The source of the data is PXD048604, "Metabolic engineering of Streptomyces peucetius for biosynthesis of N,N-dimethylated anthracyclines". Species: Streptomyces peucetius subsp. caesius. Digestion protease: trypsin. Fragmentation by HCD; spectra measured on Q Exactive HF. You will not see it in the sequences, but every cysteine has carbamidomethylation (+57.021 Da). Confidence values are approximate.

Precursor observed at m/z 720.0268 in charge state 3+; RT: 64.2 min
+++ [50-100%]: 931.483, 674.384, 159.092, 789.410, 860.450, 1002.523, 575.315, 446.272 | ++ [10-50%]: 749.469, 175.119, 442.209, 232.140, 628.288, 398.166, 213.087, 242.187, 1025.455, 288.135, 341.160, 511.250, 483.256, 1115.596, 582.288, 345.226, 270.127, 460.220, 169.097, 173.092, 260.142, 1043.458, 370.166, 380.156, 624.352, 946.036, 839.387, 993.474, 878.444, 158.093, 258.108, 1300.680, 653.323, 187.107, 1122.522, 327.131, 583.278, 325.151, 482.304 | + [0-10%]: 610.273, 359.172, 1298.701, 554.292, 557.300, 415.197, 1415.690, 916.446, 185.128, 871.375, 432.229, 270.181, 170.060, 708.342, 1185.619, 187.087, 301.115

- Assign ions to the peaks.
  y1 = 175.119; y2 = 232.140; y3 = 345.226; y4 = 446.272; y5 = 575.315; y6 = 674.384; y7 = 789.410; y8 = 860.450; y9 = 931.483; y10 = 1002.523; y11 = 1115.596; y14 = 1300.680; b2 = 173.092; b3 = 359.172; b4 = 460.220; b10 = 1043.458; y1-NH3 = 158.093; y5-H2O = 557.300; b3-H2O = 341.160; b4-H2O = 442.209; b5-H2O = 628.288; b10-H2O = 1025.455; int. AL = 185.128; int. PD = 213.087; int. AAD = 258.108; int. TW = 288.135; int. DGGA = 301.115; int. PDGG = 327.131; int. PDGGA = 398.166; int. PDGGAL = 511.250; Imm-W = 159.092

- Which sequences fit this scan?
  {"ATWTWPDGGALAAADVETLGR": 0.99}